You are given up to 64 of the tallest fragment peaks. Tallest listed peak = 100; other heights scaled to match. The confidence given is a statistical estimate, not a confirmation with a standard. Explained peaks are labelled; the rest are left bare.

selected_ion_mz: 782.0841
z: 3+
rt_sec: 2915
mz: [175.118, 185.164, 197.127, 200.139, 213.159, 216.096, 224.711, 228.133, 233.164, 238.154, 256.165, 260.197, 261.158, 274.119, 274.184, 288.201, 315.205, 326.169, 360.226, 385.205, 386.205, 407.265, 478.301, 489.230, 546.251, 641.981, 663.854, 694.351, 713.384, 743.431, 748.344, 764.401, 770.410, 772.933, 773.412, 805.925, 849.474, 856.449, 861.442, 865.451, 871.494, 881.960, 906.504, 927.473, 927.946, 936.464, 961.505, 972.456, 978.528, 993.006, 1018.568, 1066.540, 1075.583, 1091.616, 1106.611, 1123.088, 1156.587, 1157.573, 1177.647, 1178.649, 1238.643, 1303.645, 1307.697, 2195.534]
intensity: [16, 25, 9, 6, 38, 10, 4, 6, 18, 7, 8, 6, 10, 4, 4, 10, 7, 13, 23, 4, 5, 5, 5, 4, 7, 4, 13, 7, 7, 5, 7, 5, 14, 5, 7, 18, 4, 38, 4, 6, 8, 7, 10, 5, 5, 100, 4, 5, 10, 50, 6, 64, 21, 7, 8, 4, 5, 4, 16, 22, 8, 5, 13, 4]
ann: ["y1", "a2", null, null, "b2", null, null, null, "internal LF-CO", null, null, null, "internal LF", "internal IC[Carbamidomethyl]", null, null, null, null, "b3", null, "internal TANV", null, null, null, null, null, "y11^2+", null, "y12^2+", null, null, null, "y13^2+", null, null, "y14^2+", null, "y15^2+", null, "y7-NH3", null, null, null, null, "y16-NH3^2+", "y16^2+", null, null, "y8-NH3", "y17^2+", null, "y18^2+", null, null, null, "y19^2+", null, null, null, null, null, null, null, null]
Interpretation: VLFIC[Carbamidomethyl]TANVTETIPEPLRDR [very strong]
Calculated monoisotopic mass: 2343.2257 Da
Error: +2.0 ppm
Share of listed intensity explained: 59%
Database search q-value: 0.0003
Protein match: Lon protease homolog, mitochondrial (LONP1, A0A8C0P8W2)
Protein positions: 634-653
Organism: Canis lupus
Residues the ladder does not order: T10-D19

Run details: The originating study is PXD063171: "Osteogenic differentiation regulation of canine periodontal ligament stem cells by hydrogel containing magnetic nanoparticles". The sample comes from Canis lupus lupus. Sample details: material: periodontal ligament stem cells. The digestion used trypsin. Instrument | Q Exactive.